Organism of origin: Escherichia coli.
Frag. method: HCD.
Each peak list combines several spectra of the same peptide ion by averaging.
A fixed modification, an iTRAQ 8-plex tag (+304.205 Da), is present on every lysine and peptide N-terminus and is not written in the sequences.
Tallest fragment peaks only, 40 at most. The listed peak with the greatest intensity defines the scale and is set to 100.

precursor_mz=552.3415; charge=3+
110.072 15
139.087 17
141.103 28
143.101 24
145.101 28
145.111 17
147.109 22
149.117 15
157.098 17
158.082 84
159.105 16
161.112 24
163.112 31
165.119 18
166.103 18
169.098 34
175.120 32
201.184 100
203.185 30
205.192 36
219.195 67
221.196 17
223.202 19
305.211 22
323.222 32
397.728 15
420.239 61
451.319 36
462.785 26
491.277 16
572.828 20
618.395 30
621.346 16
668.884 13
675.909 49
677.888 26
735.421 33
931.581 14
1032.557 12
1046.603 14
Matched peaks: 305.211 -> whole tag, 397.728 -> b4²⁺, 420.239 -> b1, 451.319 -> y1, 491.277 -> b2, 618.395 -> y8²⁺
Candidate peptides:
1) N(deam)AFRPLTVK (prob. 90%)
Mods: deamidation on N1
Formula: C62[13C]14H127N19[15N]2O19
Calculated mass: 1654.0028 Da
Share of listed intensity explained: 16%
Cleavages seen: 4 of 8
Protein's organism: Escherichia coli